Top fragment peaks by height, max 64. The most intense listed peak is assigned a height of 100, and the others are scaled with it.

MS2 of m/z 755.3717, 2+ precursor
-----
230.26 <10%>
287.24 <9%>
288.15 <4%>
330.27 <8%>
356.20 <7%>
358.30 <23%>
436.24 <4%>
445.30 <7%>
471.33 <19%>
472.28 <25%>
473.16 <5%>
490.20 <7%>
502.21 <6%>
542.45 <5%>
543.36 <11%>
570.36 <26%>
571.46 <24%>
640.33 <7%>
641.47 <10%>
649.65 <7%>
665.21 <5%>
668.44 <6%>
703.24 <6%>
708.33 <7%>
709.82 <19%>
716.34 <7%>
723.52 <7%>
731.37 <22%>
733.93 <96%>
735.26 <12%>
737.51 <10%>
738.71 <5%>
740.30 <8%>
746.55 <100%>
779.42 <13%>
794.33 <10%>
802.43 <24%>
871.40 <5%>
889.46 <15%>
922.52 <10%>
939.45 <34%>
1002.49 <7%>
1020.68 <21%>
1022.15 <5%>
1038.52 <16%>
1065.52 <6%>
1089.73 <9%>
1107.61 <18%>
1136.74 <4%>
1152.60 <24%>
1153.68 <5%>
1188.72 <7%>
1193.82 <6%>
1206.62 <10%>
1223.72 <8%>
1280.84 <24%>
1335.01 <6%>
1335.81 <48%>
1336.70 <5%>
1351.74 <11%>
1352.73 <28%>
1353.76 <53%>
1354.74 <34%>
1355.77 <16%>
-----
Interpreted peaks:
b1: 287.24
a2: 330.27
b2: 358.30
b3: 472.28
b3 iso1: 473.16
y4: 490.20
a4: 543.36
y6: 708.33
b5: 731.37
parent-18(2+): 746.55
y7: 779.42
b6: 802.43
b7-18: 871.40
b7: 889.46
y8-17: 922.52
y8: 939.45
b8-18: 1002.49
b8: 1020.68
y9: 1038.52
b9: 1107.61
y10: 1152.60
y10 iso1: 1153.68
b10-18: 1188.72
b10: 1206.62
y11: 1223.72
b11: 1335.81
b11 iso1: 1336.70
First choice: [+229.1629]-GANVC[+57.0215]ASMSVER
Conf.: 0.99
Mods: a TMT 6/10/11-plex tag on the N-terminus and carbamidomethylation on C5 | Elemental formula: C57[13C]4H105N18[15N]O21S2 | Calculated mass: 1508.7278 Da | Bond coverage: 11 of 11 | Protein: Ribokinase (PAPYR_3661, A0ABQ8URC1) | Protein positions: 306-317 | Taxon: Paratrimastix pyriformis | Observed mass: 1508.729 Da

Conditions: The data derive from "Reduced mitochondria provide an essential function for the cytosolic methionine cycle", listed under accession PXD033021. The material is from Paratrimastix pyriformis. The sample: material: cells; tmt channels: differential centrifugation subcellular fractions (LOPIT). The sample was digested using trypsin. Acquisition: CID on Orbitrap Fusion. Fragment tolerance: 0.5 m/z.